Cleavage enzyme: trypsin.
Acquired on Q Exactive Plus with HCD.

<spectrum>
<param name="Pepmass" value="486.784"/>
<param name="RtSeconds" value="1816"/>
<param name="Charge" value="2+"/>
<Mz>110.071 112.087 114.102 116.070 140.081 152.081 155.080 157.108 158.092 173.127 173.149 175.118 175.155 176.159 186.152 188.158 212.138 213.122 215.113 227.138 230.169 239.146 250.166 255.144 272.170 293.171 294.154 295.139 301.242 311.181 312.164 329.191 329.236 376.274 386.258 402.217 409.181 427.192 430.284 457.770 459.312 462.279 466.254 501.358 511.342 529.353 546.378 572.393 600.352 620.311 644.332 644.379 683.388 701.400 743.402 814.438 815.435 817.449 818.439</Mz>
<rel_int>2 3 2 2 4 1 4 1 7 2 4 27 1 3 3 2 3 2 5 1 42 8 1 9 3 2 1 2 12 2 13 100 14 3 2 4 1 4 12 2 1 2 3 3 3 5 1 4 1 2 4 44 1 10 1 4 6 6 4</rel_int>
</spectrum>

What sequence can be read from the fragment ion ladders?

The precursor's neutral mass is 971.553 Da, given m/z 486.784 and charge 2+.

The y ions, taken from the C-terminus, build up from water plus a proton (19.018):
y1 175.118: +156.100 = R
y2 272.170: +97.052 = P
y3 329.191: +57.021 = G
y(n) 644.332: +315.141 = a gap that fits E + W (order open)
Step from the final y ion to the whole peptide (MH+): 328.23 = V with the terminal +229.16

b series, N-terminal end first, starting from the mass of a proton (1.007):
b1 329.236: +328.229 = V with the terminal +229.16
b2 430.284: +101.048 = T
b3 529.353: +99.069 = V
b4 644.379: +115.026 = D
b5 701.400: +57.021 = G
Going from the last b ion to the whole peptide (MH+ minus water): 253.15 = a gap that fits P + R (order open)

The match is (+229.16)-VTVDGPR (calculated mass 971.560 Da).

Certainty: 0.99
Fragment matches: 112.09 (imm. R-NH3); 155.08 (internal GP); 157.11 (y1-H2O); 158.09 (y1-NH3); 175.12 (y1); 230.17 (cleaved tag); 255.14 (y2-NH3); 272.17 (y2); 301.24 (a1); 311.18 (y3-H2O); 312.16 (y3-NH3); 329.19 (y3); 329.24 (b1); 427.19 (y4-NH3); 430.28 (b2); 501.36 (a3); 511.34 (b3-H2O); 529.35 (b3); 644.33 (y6); 644.38 (b4); 683.39 (b5-H2O); 701.40 (b5)